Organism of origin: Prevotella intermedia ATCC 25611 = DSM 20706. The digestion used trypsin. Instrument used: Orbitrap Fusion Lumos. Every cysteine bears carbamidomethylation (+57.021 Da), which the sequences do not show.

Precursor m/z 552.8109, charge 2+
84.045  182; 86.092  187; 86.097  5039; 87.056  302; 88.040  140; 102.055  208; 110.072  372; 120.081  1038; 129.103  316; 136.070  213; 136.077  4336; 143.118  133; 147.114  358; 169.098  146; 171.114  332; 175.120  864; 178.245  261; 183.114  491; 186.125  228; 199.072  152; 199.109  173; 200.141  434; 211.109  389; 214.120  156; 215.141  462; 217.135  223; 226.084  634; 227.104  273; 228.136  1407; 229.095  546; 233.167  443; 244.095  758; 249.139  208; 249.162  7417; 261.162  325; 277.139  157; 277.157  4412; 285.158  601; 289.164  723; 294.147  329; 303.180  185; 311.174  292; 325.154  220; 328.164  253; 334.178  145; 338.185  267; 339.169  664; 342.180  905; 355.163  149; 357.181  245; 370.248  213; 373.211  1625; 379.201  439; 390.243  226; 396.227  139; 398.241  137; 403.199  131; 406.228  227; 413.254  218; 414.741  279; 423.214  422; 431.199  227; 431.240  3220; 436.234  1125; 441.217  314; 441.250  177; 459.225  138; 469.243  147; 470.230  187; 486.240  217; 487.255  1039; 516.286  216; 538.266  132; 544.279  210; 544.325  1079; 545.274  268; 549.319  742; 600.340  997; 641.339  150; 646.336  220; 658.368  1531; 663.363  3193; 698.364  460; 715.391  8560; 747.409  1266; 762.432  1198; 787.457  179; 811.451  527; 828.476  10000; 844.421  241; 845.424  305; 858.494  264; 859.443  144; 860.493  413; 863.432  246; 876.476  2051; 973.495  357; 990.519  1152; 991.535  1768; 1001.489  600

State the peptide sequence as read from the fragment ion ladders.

The precursor ion at m/z 552.8109 carries charge 2+, so its neutral mass is 1103.607 Da.

y series from the C-terminal end, starting value H2O + H+ (19.018):
y1 175.120: +156.102 = R
y2 303.180: +128.060 = Q
y(n) 431.240: +128.060 = perhaps Q, or A + G (order unknown)
y(n) 544.325: +113.085 = L/I
y(n) 658.368: +114.043 = N
y(n) 715.391: +57.023 = G
y(n) 828.476: +113.085 = L/I
y(n) 991.535: +163.059 = Y
Gap between the last y ion and the whole peptide (MH+): 113.08 = L/I

b-ion series, N-terminus onward, starting at 1.007 (a proton):
b2 277.157: +276.150 = perhaps L/I + Y (order unknown)
b3 390.243: +113.086 = L/I

Combined: LYLGNL<gap 128.060>QR. These steps give only the mass of each gap. L is written for L/I.

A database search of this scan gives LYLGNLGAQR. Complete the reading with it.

The gap of 128.060 is GA, calculated 128.059.
Peptide mass: 1103.609 Da (calculated).

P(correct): 99%
Annotated peaks: [(84.045, "imm(Q-NH3)"), (86.097, "imm(L/I)"), (87.056, "imm(N)"), (136.077, "imm(Y)"), (143.118, "int. LG-CO"), (171.114, "int. LG"), (175.120, "y1"), (249.162, "a2"), (277.157, "b2"), (285.158, "int. LGN"), (303.180, "y2"), (334.178, "int. YLG"), (390.243, "b3"), (398.241, "int. LGNL"), (406.228, "y8-NH3++"), (414.741, "y8++"), (431.240, "y4"), (544.279, "b5-NH3"), (544.325, "y5"), (641.339, "y6-NH3"), (658.368, "y6"), (698.364, "y7-NH3"), (715.391, "y7"), (811.451, "y8-NH3"), (828.476, "y8"), (991.535, "y9")]
Looks chimeric with: INNVNLFGGR [z=2] - b2 228.136, y3 289.164, b3 342.180, y4 436.234, b4 441.250, y5 549.319, y6 663.363, y7 762.432, y8 876.476, y9 990.519